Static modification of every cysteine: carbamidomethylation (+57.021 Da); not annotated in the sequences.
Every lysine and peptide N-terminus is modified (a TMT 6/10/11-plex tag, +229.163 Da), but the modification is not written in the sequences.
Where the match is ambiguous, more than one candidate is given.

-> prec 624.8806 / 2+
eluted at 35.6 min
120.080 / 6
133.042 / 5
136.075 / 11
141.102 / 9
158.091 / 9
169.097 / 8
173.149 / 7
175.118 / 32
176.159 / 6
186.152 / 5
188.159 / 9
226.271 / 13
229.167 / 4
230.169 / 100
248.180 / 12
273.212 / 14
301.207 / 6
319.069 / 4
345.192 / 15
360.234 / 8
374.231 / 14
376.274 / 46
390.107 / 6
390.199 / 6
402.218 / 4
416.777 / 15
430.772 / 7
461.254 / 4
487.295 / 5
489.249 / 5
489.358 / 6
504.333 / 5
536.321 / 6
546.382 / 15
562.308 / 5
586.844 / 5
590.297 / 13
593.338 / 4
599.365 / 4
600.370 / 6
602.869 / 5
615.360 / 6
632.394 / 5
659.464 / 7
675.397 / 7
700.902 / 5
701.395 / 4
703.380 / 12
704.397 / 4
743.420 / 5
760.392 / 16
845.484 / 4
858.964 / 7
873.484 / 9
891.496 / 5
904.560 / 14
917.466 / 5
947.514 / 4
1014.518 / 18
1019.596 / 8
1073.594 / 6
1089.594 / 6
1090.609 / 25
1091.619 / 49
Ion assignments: 376.274 (y1 +K) | 489.358 (y2 +L) | 546.382 (y3 +G) | 659.464 (y4 +L) | 904.560 (y7 +GST) | 402.218 (b2 +N(deam)G) | 489.249 (b3 +S) | 590.297 (b4 +T) | 703.380 (b5 +L) | 873.484 (b7 +GL) | 461.254 (a3) | 230.169 (intact tag)
Shortlist:
#1 N(deam)GSTLGLK	near certain
Formula: C49[13C]8H99N11[15N]2O17 | Calculated mass: 1247.7491 Da | Backbone bonds with an ion: 7 of 7 | Protein: Ubiquitin carboxyl-terminal hydrolase 36 (USP36, Q9P275) | Location: 492-499 | Neutral mass: 1247.747 Da | Order not shown by the fragments: none

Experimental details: Species: Homo sapiens. Sample details: strain: SaOS-2; material: osteosarcoma cells; tmt mix: MST4 overexpression and empty vector control, three replicates each. Enzymatic digestion was performed using trypsin. Data were collected with HCD fragmentation on Orbitrap Fusion.